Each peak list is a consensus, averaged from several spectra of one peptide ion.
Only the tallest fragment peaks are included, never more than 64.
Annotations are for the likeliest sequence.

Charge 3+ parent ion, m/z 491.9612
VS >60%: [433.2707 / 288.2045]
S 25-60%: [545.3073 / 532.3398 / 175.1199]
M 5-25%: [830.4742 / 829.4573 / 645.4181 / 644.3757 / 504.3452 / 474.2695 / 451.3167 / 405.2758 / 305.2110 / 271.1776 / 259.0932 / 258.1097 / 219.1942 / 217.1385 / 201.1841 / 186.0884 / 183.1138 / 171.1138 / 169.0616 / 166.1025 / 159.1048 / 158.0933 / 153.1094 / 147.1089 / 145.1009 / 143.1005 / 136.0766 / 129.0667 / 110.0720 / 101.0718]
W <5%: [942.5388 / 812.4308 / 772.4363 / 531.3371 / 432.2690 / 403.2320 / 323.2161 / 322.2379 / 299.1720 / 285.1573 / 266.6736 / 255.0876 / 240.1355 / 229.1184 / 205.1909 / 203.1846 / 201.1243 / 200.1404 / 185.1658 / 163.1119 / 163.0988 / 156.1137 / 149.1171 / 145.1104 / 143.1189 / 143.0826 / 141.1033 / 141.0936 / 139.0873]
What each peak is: 101.0718 is immonium Q; 143.0826 is internal-AA; 143.1189 is internal-IG-CO; 158.0933 is y1-NH3; 171.1138 is internal-IG; 175.1199 is y1; 186.0884 is internal-GQ; 201.1243 is internal-DL-CO; 229.1184 is internal-DL; 258.1097 is internal-AAD; 271.1776 is y2-NH3; 285.1573 is internal-GQV; 288.2045 is y2; 299.1720 is internal-IGQ; 305.2110 is intact tag; 403.2320 is y3; 405.2758 is a1; 433.2707 is b1; 474.2695 is y4; 504.3452 is a2; 532.3398 is b2; 545.3073 is y5; 644.3757 is y6; 772.4363 is y7; 812.4308 is y8-NH3; 829.4573 is y8; 830.4742 is y8 isotope; 942.5388 is y9
Proposed peptide: (itraq8)-QVIGQVAADLR
Assignment confidence: secure
PTMs: an iTRAQ 8-plex tag on the N-terminus
Formula: C57[13C]7H112N19[15N]O19
Monoisotopic mass: 1472.8618 Da
Explained intensity: 69%
Source protein: Large ribosomal subunit protein uL6 (rplF, P0AG55)
Organism: Escherichia coli

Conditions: Material from Escherichia coli was analysed. The fragmentation method was HCD.